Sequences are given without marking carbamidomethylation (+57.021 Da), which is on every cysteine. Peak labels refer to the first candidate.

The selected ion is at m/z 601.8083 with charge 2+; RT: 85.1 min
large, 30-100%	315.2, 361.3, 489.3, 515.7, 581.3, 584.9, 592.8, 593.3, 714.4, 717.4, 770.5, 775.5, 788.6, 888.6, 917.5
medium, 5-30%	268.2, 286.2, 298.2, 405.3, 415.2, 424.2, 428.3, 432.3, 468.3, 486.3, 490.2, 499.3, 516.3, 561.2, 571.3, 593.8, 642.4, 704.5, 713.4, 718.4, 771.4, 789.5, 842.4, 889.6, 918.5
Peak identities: b3-H2O 268.2 | b3 286.2 | y2 361.3 | b4 415.2 | y3 432.3 | b5-H2O 468.3 | b5 486.3 | y4 489.3 | y4 13C 490.2 | y9²⁺ 515.7 | b6-H2O 581.3 | prec-H2O²⁺ 592.8 | b7 714.4 | y6 717.4 | y6 13C 718.4 | y7 788.6 | y7 13C 789.5 | b9 842.4 | y8 917.5 | y8 13C 918.5
Interpretation: ATLEALDGAWR
Assignment confidence: 0.99
PTMs: none; Elemental formula: C53H83N15O17; Share of listed intensity explained: 55%; Cleavages seen: 7 of 10; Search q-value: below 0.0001; Protein: Plastid lipid-associated protein/fibrillin conserved domain-containing protein (AB1Y20_016017, A0AB34K1W7); Species: Prymnesium parvum; Order taken from the database: A1-T2, L6-D7, W10-R11

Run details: The sample was taken from Prymnesium parvum. Sample details: strain: 12B1; material: lyophilized cell pellet; extract: tryptic peptides (urea/SDS lysate). Protease for the digest: trypsin. Acquisition details: instrument Orbitrap Fusion, fragmentation CID. Low-resolution MS/MS; allow 0.5 m/z on fragment masses.